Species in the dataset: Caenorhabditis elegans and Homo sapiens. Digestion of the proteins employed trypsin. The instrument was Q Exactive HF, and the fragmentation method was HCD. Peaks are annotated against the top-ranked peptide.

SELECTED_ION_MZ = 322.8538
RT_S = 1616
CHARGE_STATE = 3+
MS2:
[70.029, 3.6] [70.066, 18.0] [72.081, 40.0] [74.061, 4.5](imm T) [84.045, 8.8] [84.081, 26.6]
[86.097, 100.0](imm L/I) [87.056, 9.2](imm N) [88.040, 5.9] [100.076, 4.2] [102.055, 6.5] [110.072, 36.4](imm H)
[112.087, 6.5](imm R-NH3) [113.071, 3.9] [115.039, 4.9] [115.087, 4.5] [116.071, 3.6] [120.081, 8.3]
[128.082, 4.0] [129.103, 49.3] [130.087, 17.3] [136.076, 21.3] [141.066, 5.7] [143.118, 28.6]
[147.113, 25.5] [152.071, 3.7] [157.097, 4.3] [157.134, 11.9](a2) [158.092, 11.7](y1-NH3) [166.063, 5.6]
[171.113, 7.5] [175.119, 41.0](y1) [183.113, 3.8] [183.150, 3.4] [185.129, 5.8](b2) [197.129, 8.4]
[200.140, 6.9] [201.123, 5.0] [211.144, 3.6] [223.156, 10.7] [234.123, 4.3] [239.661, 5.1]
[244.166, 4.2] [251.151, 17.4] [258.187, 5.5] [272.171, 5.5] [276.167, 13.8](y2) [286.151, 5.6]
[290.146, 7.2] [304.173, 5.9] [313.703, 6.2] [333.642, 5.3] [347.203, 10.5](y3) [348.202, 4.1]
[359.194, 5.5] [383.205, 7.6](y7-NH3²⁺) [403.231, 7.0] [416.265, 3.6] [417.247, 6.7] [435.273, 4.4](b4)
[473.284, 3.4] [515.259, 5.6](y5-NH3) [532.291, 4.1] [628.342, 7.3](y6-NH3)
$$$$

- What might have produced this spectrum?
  {"ALHIANATR": "fairly confident, 95%"}

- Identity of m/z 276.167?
  m/z 276.167, ion y2, the last 2 residues (TR), charge 1+.

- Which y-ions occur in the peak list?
  y1, y2 and y3.

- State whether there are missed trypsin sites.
  No, none.

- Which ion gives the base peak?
  Peak at m/z 86.097, assigned imm L/I: the immonium ion of leucine or isoleucine.